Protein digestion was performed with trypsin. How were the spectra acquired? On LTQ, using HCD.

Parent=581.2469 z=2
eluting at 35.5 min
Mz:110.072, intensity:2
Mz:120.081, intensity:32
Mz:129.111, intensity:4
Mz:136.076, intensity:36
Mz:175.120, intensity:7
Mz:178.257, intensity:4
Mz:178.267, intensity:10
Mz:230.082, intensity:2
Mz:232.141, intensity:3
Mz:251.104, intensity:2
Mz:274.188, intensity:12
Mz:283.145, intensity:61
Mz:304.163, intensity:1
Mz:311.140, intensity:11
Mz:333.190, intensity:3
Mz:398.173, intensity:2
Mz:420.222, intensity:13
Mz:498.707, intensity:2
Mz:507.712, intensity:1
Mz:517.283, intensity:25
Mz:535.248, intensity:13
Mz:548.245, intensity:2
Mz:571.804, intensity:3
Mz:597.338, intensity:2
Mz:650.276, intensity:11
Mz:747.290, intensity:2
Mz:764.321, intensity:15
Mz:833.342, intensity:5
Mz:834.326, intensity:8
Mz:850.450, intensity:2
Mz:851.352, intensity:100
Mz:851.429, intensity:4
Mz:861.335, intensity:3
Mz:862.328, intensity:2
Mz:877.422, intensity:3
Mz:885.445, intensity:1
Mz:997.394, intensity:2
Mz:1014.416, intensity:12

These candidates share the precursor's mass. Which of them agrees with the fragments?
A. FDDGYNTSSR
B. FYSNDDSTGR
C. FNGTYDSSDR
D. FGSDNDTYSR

FYSNDDSTGR, candidate B. Ion matches (b and y): 3 for A, 12 for B, 3 for C and 3 for D.

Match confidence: 0.99
Explained peaks: 120.081: imm. F | 136.076: imm. Y | 175.120: y1+ | 232.141: y2+ | 251.104: internal YS | 283.145: a2+ | 311.140: b2+ | 333.190: y3+ | 398.173: b3+ | 420.222: y4+ | 498.707: y9-H2O++ | 507.712: y9++ | 535.248: y5+ | 650.276: y6+ | 747.290: y7-NH3+ | 764.321: y7+ | 833.342: y8-H2O+ | 834.326: y8-NH3+ | 851.352: y8+ | 997.394: y9-NH3+ | 1014.416: y9+